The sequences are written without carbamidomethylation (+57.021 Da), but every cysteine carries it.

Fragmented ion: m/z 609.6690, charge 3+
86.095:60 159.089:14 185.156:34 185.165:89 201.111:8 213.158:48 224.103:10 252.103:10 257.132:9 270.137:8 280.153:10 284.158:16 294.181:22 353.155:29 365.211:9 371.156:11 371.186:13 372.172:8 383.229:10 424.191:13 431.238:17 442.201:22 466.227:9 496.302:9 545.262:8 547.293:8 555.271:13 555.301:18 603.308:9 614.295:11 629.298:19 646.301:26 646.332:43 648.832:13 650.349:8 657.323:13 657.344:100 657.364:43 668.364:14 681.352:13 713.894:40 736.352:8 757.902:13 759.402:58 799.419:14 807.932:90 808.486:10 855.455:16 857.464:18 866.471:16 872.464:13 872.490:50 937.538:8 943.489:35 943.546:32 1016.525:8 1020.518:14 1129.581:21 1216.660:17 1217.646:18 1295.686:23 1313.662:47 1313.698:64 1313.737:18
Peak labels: 86.095 [Imm-L/I], 185.165 [a_2+], 213.158 [b_2+], 294.181 [y_2+], 353.155 [internal TNH], 383.229 [b_4-H2O+], 431.238 [y_3+], 629.298 [y_5-NH3+], 646.332 [y_5+], 648.832 [y_11-NH3++], 657.344 [y_11++], 713.894 [y_12++], 759.402 [y_6+], 799.419 [y_14-NH3++], 807.932 [y_14++], 857.464 [y_15++], 866.471 [b_8-H2O+], 872.490 [y_7+], 943.546 [y_8+], 1216.660 [y_10+], 1295.686 [y_11-H2O+], 1313.698 [y_11+]
Sequence: LVTSLPSWALLTNHFK (near certain)
Modifications: none
Theoretical neutral mass: 1826.0091 Da
Share of listed intensity explained: 58%
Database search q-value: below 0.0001
Protein: Sal-like protein 2 (SALL2, Q9Y467)
Protein positions: 553-568
Protein's organism: Homo sapiens
Measured neutral mass: 1825.985 Da
Order not fixed by the main ion series: T3-S4, S7-W8, T12-N13, F15-K16

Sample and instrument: In terms of species, the sample is from Homo sapiens. Sample conditions: strain: 201B7 induced pluripotent stem cell line (passage 32); material: cell lysate tryptic digest. Protein digestion was performed with trypsin. Measurements were performed with TripleTOF 5600 as the instrument.